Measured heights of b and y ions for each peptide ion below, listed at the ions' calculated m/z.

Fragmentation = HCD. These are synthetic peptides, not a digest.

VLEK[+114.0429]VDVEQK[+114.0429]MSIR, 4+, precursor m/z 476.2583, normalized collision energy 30
175.12 25 y(1)+
213.16 42 b(2)+
288.20 11 y(2)+
292.67 4 b(4)++
342.20 12 b(3)+
374.71 13 y(5)++
375.24 81 y(3)+
438.74 10 y(6)++
466.25 6 b(10)+++
503.26 12 y(7)++
506.28 100 y(4)+
538.94 14 b(12)+++
552.80 15 y(8)++
584.34 17 b(4)+
601.65 4 y(13)+++
610.31 25 y(9)++
659.84 9 y(10)++
683.41 3 b(5)+
748.41 43 y(5)+
780.91 8 y(11)++
798.44 10 b(6)+
876.47 28 y(6)+
1005.51 17 y(7)+
1104.58 3 y(8)+
1219.61 3 y(9)+

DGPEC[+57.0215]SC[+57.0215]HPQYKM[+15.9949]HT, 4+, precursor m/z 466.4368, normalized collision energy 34
120.07 64 y(1)+
129.07 35 y(2)++
173.06 45 b(2)+
257.12 22 y(2)+
266.63 2 y(4)++
270.11 6 b(3)+
307.48 2 y(7)+++
348.16 2 y(5)++
399.15 2 b(4)+
404.16 13 y(3)+
406.51 2 y(9)+++
435.52 15 y(10)+++
460.72 100 y(7)++
488.87 34 y(11)+++
529.25 25 y(8)++
531.88 9 y(12)+++
564.23 48 y(13)+++
609.26 16 y(9)++
646.21 6 b(6)+
652.78 53 y(10)++
695.32 11 y(5)+
732.79 21 y(11)++
797.32 12 y(12)++
920.43 15 y(7)+

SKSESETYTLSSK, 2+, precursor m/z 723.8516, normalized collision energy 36
147.11 26 y(1)+
216.13 100 b(2)+
234.14 40 y(2)+
303.17 29 b(3)+
321.18 66 y(3)+
434.26 43 y(4)+
535.31 36 y(5)+
698.37 23 y(6)+
799.42 21 y(7)+
1015.49 41 y(9)+
1144.54 19 y(10)+
1213.56 19 b(11)+
1231.57 69 y(11)+

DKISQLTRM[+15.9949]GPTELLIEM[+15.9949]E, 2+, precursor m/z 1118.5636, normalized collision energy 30
148.06 9 y(1)+
244.13 12 b(2)+
295.10 50 y(2)+
357.21 12 b(3)+
424.14 31 y(3)+
444.25 3 b(4)+
537.22 19 y(4)+
572.30 6 b(5)+
650.31 16 y(5)+
672.85 3 b(12)++
685.39 9 b(6)+
737.37 34 b(13)++
763.39 6 y(6)+
786.44 3 b(7)+
793.91 84 b(14)++
850.46 100 b(15)++
907.00 44 b(16)++
942.54 9 b(8)+
971.52 38 b(17)++
1045.04 22 b(18)++
1061.05 44 y(18)++
1089.57 9 b(9)+
1090.53 12 y(9)+
1146.59 12 b(10)+
1473.74 6 b(13)+

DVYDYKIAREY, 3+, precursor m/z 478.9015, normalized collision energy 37
182.08 4 y(1)+
215.10 6 b(2)+
311.12 1 y(2)+
390.22 11 y(6)++
467.22 6 y(3)+
471.76 7 y(7)++
529.27 6 y(8)++
538.26 49 y(4)+
610.80 4 y(9)++
651.35 100 y(5)+
779.44 42 y(6)+
942.50 19 y(7)+
1057.53 9 y(8)+